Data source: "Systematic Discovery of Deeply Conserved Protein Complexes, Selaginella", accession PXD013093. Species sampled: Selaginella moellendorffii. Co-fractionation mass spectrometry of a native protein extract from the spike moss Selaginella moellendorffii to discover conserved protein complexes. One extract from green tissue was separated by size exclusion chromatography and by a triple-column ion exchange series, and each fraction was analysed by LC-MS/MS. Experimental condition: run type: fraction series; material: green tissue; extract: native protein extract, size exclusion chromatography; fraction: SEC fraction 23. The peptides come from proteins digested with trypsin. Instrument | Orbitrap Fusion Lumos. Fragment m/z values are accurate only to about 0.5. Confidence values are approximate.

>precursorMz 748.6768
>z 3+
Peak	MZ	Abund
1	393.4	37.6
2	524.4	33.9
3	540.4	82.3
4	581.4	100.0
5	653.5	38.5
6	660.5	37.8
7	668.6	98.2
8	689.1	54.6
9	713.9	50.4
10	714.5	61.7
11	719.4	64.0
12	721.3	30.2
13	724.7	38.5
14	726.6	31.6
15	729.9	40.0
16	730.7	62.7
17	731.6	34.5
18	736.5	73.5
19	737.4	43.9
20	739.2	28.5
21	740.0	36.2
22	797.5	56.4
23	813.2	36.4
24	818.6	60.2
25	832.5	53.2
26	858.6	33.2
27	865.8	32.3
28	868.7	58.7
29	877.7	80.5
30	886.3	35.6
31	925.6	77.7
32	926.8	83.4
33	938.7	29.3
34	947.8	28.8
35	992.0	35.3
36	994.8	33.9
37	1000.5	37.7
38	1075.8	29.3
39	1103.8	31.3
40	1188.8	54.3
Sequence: DEFVEVVEQLMGAESGDSFR (confidence 99%)
Modified residues: none
Intensity explained: 53%
Bond coverage: 14 of 19
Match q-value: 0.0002
Residues the ladder does not order: D1-E2, F3-V4, D17-R20
Fragment matches: 524.4 (y4) | 581.4 (y5) | 660.5 (b11++) | 668.6 (y6) | 689.1 (b12++) | 713.9 (y13++) | 719.4 (b6) | 724.7 (b13++) | 797.5 (y7) | 813.2 (y15++) | 818.6 (b7) | 832.5 (b15++) | 868.7 (y8) | 877.7 (y16++) | 925.6 (y9) | 947.8 (b8) | 1000.5 (y18++) | 1075.8 (b9) | 1188.8 (b10)